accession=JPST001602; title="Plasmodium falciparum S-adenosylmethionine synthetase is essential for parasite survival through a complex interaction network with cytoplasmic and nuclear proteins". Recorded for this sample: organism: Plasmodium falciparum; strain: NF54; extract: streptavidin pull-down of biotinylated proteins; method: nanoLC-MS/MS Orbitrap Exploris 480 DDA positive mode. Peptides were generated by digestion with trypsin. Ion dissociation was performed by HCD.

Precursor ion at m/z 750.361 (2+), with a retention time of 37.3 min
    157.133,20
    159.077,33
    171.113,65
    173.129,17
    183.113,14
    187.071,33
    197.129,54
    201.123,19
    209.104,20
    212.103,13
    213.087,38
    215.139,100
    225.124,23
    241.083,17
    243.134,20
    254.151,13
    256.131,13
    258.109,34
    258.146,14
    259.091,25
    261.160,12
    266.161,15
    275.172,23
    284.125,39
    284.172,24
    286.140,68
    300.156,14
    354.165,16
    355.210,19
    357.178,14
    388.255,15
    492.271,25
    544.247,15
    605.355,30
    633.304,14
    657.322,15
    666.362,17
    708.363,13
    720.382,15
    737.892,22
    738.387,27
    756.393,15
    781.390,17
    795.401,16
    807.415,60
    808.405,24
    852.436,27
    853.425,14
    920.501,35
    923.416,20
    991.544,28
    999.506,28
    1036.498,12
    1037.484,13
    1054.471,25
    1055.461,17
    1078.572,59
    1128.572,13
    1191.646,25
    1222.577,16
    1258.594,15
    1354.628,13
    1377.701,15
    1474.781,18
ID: EIEEFADMFIQK [99%]
Modifications: none; Formula: C68H102N14O22S; Theoretical neutral mass: 1498.7014 Da; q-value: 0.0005; Residues whose order the peaks leave open: E1-I2, M8-F9, Q11-K12
Ion assignments: a2 at 215.14, b2-H2O at 225.12, b2 at 243.13, y2-NH3 at 258.15, y2 at 275.17, b3-H2O at 354.17, y3 at 388.26, y5 at 666.36, y6 at 781.39, y7 at 852.44, y8 at 999.51